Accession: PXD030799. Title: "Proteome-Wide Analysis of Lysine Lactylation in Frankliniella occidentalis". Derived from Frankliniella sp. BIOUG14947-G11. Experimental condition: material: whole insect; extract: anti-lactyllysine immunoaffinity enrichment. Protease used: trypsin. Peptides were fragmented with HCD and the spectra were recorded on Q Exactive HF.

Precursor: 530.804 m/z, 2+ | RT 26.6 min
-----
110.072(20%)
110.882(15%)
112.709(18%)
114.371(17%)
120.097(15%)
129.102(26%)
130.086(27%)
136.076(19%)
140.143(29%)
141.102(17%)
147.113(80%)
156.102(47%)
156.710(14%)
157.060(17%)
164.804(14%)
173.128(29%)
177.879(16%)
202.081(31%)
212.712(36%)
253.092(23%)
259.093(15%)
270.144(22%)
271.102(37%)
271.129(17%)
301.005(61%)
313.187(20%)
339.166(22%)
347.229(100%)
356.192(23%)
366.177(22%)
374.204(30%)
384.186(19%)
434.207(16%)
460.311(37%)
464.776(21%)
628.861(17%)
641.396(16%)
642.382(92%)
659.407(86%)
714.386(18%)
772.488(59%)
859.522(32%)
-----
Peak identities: 129.102 (y1-H2O), 130.086 (y1-NH3), 147.113 (y1), 202.081 (b3), 271.102 (b4-H2O), 313.187 (int. LQA), 347.229 (y2), 384.186 (b5-H2O), 460.311 (y3), 464.776 (y8-H2O++), 642.382 (y5-NH3), 659.407 (y5), 714.386 (b8), 772.488 (y6), 859.522 (y7)
Candidates:
1. GGSSLQAIK[Lactyl]K (90%)
PTMs: lactylation on K9 | Intensity explained: 53% | Neutral mass: 1059.593 Da